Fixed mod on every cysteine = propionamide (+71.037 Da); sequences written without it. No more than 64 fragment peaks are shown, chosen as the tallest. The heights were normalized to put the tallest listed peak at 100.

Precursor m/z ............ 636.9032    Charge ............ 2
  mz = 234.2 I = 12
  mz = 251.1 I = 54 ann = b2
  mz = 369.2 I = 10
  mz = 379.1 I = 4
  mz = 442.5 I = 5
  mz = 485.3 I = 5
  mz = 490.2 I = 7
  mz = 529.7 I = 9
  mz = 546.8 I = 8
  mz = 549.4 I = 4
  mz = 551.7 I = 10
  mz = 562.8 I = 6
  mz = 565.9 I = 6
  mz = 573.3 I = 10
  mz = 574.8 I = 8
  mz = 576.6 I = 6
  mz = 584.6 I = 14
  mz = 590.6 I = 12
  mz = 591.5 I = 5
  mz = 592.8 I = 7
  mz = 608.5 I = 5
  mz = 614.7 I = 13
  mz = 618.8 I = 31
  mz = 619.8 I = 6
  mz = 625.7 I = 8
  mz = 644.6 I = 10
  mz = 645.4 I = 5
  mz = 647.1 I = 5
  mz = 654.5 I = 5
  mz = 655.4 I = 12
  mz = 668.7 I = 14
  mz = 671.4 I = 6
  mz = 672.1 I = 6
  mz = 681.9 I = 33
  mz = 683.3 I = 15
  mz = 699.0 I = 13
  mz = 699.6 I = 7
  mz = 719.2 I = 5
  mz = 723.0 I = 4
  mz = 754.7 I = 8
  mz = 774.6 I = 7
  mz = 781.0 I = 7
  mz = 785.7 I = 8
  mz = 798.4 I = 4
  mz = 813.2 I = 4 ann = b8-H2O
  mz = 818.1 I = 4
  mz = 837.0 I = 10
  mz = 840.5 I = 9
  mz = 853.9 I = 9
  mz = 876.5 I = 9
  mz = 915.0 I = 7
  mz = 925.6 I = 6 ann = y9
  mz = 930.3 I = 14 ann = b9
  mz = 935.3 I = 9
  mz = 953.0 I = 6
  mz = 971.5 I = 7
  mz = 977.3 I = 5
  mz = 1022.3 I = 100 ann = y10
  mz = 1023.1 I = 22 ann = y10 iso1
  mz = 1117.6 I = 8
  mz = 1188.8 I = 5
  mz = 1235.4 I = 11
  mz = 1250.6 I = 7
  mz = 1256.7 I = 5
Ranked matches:
1. LHPSVIALVPVK, probability 0.90
PTMs: none
Calculated monoisotopic mass: 1271.7965 Da
Precursor mass error: -3.7 ppm
Intensity explained: 29%
Bonds covered: 3 of 11
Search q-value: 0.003
Source protein: Large ribosomal subunit protein bL9 (rplI, A0ABQ0E4Q3)
Protein positions: 132-143
Observed mass: 1271.792 Da
Residues the ladder does not order: L1-H2, S4-V9, P10-K12

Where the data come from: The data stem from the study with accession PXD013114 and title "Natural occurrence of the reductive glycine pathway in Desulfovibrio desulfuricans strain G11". Sample organism: Desulfovibrio falkowii. Tests whether Desulfovibrio desulfuricans strain G11 fixes CO2 through the reductive glycine pathway. Label-free proteomes of cells grown autotrophically (H2/CO2/sulphate) were compared with cells grown heterotrophically with added acetate (acetate/H2/CO2/sulphate), in biological replicates; only two heterotrophic runs are in this set. Conditions of this sample: strain: G11 (DSM 7057); material: cells; medium: heterotrophic (acetate/H2/CO2/sulphate); time: late exponential phase. Enzyme used for proteolysis: trypsin. Spectra from LTQ Orbitrap, fragmentation method CID. Expect fragment mass errors of up to 0.5 m/z.